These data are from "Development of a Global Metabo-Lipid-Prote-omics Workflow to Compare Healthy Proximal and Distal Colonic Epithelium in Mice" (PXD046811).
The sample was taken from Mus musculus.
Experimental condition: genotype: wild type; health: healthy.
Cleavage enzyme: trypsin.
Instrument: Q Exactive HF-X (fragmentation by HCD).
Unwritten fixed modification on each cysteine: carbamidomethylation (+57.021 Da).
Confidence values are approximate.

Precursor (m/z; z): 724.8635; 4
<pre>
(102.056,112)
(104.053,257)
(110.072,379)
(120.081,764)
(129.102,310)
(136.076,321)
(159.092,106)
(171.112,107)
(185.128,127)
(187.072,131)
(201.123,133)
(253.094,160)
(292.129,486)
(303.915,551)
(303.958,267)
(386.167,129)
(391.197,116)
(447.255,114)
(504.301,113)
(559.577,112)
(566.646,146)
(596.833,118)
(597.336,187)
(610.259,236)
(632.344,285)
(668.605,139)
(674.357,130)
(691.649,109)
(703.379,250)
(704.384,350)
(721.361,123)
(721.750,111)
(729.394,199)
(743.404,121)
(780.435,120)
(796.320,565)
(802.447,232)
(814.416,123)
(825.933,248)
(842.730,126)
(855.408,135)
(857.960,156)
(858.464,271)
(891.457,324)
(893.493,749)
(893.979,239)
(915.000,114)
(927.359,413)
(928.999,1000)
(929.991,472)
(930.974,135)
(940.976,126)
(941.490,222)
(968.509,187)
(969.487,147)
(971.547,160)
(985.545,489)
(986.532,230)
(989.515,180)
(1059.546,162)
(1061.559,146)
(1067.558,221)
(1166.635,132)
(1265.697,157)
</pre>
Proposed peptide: FRPSLEERLESIISGAALMADSSCTR - very likely, 90%
Modifications: only the fixed ones | Molecular formula: C121H202N36O42S2 | Intensity explained: 34% | Bond coverage: 7 of 25 | Precursor neutral mass: 2895.425 Da
Marked peaks:
<pre>
(102.056,112) Imm-E
(104.053,257) Imm-M
(110.072,379) unassigned
(120.081,764) Imm-F
(129.102,310) unassigned
(136.076,321) unassigned
(159.092,106) unassigned
(171.112,107) unassigned
(185.128,127) unassigned
(187.072,131) unassigned
(201.123,133) unassigned
(253.094,160) unassigned
(292.129,486) unassigned
(303.915,551) unassigned
(303.958,267) unassigned
(386.167,129) unassigned
(391.197,116) unassigned
(447.255,114) unassigned
(504.301,113) unassigned
(559.577,112) unassigned
(566.646,146) unassigned
(596.833,118) unassigned
(597.336,187) unassigned
(610.259,236) y5
(632.344,285) unassigned
(668.605,139) unassigned
(674.357,130) unassigned
(691.649,109) unassigned
(703.379,250) unassigned
(704.384,350) unassigned
(721.361,123) unassigned
(721.750,111) unassigned
(729.394,199) b12^2
(743.404,121) unassigned
(780.435,120) unassigned
(796.320,565) y7
(802.447,232) unassigned
(814.416,123) unassigned
(825.933,248) unassigned
(842.730,126) unassigned
(855.408,135) unassigned
(857.960,156) b15^2
(858.464,271) b15^2 isotope
(891.457,324) unassigned
(893.493,749) b16^2
(893.979,239) unassigned
(915.000,114) unassigned
(927.359,413) y8
(928.999,1000) b17^2
(929.991,472) unassigned
(930.974,135) unassigned
(940.976,126) unassigned
(941.490,222) unassigned
(968.509,187) unassigned
(969.487,147) unassigned
(971.547,160) unassigned
(985.545,489) b18^2
(986.532,230) unassigned
(989.515,180) unassigned
(1059.546,162) unassigned
(1061.559,146) unassigned
(1067.558,221) unassigned
(1166.635,132) unassigned
(1265.697,157) unassigned
</pre>